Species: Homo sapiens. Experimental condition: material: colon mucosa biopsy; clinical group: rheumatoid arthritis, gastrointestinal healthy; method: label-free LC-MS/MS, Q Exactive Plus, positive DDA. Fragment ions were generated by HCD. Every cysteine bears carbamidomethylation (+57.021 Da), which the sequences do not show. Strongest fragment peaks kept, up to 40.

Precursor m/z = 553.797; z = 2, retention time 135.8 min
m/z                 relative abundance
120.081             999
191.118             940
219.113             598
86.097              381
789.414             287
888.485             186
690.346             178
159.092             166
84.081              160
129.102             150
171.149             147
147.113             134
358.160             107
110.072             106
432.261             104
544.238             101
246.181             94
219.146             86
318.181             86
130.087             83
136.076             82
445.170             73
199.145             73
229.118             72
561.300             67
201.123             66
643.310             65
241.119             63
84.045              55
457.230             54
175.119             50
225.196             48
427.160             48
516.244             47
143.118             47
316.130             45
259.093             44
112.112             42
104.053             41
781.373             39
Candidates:
#1 AFVVEEWVK | 99%
Modifications: none
Elemental formula: C54H79N11O14
Calculated monoisotopic mass: 1105.5808 Da
Bond coverage: 7 of 8
Species: Homo sapiens
Measured neutral mass: 1105.579 Da
Fragment ions:
84.045,imm(E-18)
84.081,imm(K-17)
120.081,imm(F)
129.102,y1-18
130.087,y1-17
147.113,y1
159.092,imm(W)
171.149,VV-28 internal
191.118,a2
199.145,VV internal
201.123,VE-28 internal
219.113,b2
229.118,VE internal
246.181,y2
259.093,EE internal
316.130,EW internal
318.181,b3
358.160,VEE internal
427.160,EEW-18 internal
432.261,y3
445.170,EEW internal
457.230,VVEE internal
544.238,VEEW internal
561.300,y4
690.346,y5
789.414,y6
888.485,y7